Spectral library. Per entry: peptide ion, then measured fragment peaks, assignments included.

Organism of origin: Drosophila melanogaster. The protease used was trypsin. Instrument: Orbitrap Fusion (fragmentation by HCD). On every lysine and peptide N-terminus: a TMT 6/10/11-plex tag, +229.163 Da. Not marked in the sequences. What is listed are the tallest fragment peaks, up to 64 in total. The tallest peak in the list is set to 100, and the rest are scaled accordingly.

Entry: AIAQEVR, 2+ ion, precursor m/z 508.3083
	142.098   6
	157.109   2 = y1-H2O
	158.093   18 = y1-NH3
	175.119   62 = y1
	176.160   2
	183.113   3
	185.129   2 = internal IA
	186.153   2
	188.160   4
	200.103   6 = internal AQ
	201.124   2
	214.155   2
	230.170   39 = whole tag
	239.151   2
	241.082   4
	243.168   3
	248.181   4
	257.161   17 = y2-NH3
	258.109   5 = internal QE
	273.213   16 = a1
	274.187   100 = y2
	294.145   2
	301.208   38 = b1
	307.197   3
	312.119   3
	313.187   3 = internal IAQ
	329.146   7 = internal AQE
	357.177   2 = internal QEV
	368.193   4
	371.719   2
	386.204   3 = y3-NH3
	386.297   11 = a2
	403.230   3 = y3
	414.292   40 = b2
	428.215   2 = internal AQEV
	442.230   3 = internal IAQE
	457.334   4 = a3
	485.329   54 = b3
	487.298   2
	496.253   3
	499.304   3 = precursor-H2O^2+
	502.356   13
	514.262   3 = y4-NH3
	531.289   4 = y4
	568.273   2
	585.301   3 = y5-NH3
	585.393   12 = a4
	602.327   17 = y5
	613.388   63 = b4
	697.409   3
	698.441   2
	714.436   24 = a5
	715.411   18 = y6
	725.404   6 = b5-NH3
	742.431   80 = b5
	786.449   18
	813.505   3 = a6
	840.459   6
	841.460   6
	841.501   6 = b6
	843.468   6
	857.486   39
	858.485   72
	860.492   57
Assignment confidence: confident